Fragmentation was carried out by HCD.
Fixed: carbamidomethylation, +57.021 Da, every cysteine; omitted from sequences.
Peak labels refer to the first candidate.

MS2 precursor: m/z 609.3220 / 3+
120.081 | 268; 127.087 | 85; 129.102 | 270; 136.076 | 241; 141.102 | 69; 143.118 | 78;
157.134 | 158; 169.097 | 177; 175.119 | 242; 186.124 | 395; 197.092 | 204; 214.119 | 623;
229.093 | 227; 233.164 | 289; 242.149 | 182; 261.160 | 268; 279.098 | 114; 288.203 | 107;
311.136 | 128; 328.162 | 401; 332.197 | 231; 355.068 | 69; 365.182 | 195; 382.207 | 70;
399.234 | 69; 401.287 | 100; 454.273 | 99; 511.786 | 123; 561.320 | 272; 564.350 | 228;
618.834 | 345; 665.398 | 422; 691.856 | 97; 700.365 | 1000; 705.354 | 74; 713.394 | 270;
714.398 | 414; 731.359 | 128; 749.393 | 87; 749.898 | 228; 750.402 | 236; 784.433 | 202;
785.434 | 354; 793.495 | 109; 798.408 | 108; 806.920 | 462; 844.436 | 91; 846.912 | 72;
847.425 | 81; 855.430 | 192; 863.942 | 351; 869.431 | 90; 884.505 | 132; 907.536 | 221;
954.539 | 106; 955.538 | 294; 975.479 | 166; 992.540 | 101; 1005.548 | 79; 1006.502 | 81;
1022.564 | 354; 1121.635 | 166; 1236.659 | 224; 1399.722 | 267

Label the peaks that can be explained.
175.12 y1, 288.20 y2, 401.29 y3, 564.35 y4, 665.40 y5, 793.50 y6, 907.54 y7, 454.27 y7²⁺, 1022.56 y8, 511.79 y8²⁺, 1121.64 y9, 561.32 y9²⁺, 1236.66 y10, 618.83 y10²⁺, 1399.72 y11, 700.37 y11²⁺, 749.90 y12²⁺, 806.92 y13²⁺, 863.94 y14²⁺, 214.12 b2, 328.16 b3, 691.86 y11-NH3²⁺, 798.41 y13-NH3²⁺, 855.43 y14-NH3²⁺, 197.09 b2-NH3, 311.14 b3-NH3, 186.12 a2, 229.09 int(NN), 279.10 int(YD), 136.08 imm Y, 750.40 y12²⁺ iso1

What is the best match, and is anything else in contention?
VNNVYDVDNKTYLIR, probability 99%

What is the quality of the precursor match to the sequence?
We calculate m/z 609.3196, so the error is +3.9 ppm.

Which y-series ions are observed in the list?
y1, y2, y3, y4, y5, y6, y7, y8, y9, y10, y11, y12, y13 and y14.